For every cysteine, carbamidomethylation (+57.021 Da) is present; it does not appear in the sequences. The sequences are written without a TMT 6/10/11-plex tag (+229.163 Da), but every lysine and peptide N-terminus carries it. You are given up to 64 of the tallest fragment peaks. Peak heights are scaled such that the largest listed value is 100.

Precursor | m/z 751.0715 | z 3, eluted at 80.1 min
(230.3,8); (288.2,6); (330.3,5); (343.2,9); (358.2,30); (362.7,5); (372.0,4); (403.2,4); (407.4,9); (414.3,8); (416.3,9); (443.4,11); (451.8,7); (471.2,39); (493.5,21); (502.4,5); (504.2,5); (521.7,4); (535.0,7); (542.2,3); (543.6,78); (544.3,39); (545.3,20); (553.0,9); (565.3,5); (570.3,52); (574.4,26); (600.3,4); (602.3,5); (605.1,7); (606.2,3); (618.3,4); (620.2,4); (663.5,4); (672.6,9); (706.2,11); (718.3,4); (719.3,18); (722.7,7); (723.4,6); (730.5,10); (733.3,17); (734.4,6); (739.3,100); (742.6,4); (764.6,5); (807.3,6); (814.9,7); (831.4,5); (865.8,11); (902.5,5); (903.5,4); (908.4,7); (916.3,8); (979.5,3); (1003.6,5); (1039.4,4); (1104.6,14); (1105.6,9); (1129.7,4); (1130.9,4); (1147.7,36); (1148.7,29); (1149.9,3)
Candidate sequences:
- SLQTTAATTPAATTTTTDLR (0.90)
Modifications: only the fixed ones
Molecular formula: C91[13C]4H164N25[15N]O36
Monoisotopic mass: 2250.1906 Da
Explained intensity: 26%
Bonds covered: 11 of 19
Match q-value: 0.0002
Peak labels:
288.2  y2
403.2  y3
416.3  b6++
504.2  y4
553.0  b9++
574.4  y11++
672.6  b12++
706.2  y6
807.3  y7
831.4  b6
865.8  b16-H2O++
902.5  b7
908.4  y8
916.3  b17-H2O++
979.5  y9
1003.6  b8
1104.6  b9
1105.6  b9 13C
1147.7  y11
1148.7  y11 13C

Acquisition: Biological source: Paratrimastix pyriformis. Sample conditions: material: cells; tmt channels: differential centrifugation subcellular fractions (LOPIT). The digest was prepared with trypsin. MS instrument: Orbitrap Fusion | fragmentation: CID. Expect fragment mass errors of up to 0.5 m/z.